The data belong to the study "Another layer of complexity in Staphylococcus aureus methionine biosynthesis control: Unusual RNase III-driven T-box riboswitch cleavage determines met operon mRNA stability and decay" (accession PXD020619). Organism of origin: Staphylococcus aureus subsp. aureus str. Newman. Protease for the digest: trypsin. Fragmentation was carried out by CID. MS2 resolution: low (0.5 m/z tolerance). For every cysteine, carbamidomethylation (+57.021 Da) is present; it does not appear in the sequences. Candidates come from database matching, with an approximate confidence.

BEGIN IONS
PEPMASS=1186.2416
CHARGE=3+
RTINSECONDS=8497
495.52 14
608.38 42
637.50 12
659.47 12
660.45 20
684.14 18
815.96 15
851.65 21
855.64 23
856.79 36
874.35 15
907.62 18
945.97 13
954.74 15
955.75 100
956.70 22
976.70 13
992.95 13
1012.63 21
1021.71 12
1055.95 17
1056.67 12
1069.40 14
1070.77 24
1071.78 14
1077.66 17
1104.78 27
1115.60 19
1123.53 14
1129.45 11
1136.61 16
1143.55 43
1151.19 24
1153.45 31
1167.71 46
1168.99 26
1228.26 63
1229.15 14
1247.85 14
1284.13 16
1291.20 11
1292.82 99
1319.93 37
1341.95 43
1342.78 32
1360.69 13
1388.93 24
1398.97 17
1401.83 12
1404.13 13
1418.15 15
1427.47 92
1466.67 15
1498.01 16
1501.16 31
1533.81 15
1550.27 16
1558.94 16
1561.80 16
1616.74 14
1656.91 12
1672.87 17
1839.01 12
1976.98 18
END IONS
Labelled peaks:
- 608.38: y5+
- 684.14: y12++
- 815.96: y14++ +YT
- 1839.01: y16+ +HA
- 976.70: y17++ +I
- 1228.26: y22++
- 1292.82: y23++ +E
- 1341.95: y24++ +V
- 1398.97: y25++ +L
- 1427.47: y26++ +G
- 1501.16: y27++ +F
- 1672.87: y30++ +NDD
- 1153.45: y31+++ +L
- 874.35: b8+
- 1077.66: y19++ or y29+++
- 1115.60: b21-H2O++ or y30+++
- 1418.15: b26++ or y26-H2O++
Peptide: VLNDDFGLVEGLMTTIHAYTGDQNTQDAPHRK [confident]
Modifications: none
Formula: C153H238N44O52S
Monoisotopic mass: 3555.7052 Da
Intensity explained: 37%
Bond coverage: 13 of 31
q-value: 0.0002
Order taken from the database: N3-D5, G11-T15, H17-A18, Y19-T20, G21-D27, A28-K32